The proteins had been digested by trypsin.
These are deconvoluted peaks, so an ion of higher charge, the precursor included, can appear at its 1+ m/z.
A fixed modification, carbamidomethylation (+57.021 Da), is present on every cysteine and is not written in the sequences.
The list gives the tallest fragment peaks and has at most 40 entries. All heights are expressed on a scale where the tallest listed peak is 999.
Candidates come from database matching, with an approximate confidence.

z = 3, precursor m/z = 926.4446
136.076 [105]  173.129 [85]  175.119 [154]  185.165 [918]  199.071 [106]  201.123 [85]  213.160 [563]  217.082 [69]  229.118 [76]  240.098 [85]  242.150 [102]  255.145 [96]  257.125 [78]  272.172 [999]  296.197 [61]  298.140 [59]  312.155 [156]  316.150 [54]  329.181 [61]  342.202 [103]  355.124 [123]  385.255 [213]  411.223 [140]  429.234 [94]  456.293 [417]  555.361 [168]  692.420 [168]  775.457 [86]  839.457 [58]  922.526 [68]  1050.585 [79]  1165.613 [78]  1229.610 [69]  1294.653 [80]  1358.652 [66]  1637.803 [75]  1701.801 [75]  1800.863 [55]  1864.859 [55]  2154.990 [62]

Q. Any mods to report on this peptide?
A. Yes. Mods: oxidation on M17.

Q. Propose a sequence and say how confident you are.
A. LVESLQQDYSQQEDQFM(+15.99)HVAIPR (secure, 99%)

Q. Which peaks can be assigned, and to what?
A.
ion	m/z
imm(Y)	136.076
internal SL-CO	173.129
y1	175.119
a2	185.165
internal ES-H2O	199.071
internal SL	201.123
b2	213.160
internal ES	217.082
internal VE	229.118
internal LQ	242.150
y2-NH3	255.145
internal QQ	257.125
y2	272.172
internal VES-H2O	298.140
internal VES	316.150
internal SLQ	329.181
b3	342.202
y3	385.255
b4-H2O	411.223
b4	429.234
y4	456.293
y5	555.361
y6	692.420
y7-CH4SO	775.457
y7	839.457
y8-CH4SO	922.526
y9-CH4SO	1050.585
y10-CH4SO	1165.613
y10	1229.610
y11-CH4SO	1294.653
y11	1358.652
y14-CH4SO	1637.803
y14	1701.801
y15-CH4SO	1800.863
y15	1864.859

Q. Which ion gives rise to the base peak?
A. Assignment for m/z 272.172: y2, i.e. the last 2 residues (PR), charge 1+.

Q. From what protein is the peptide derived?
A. Inactive selenide, water dikinase-like protein (LOC118266429, A0A2H1V151, Spodoptera frugiperda), residues 66 to 88.

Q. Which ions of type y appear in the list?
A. y1, y2, y3, y4, y5, y6, y7, y10, y11, y14 and y15.

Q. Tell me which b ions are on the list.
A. b2, b3 and b4.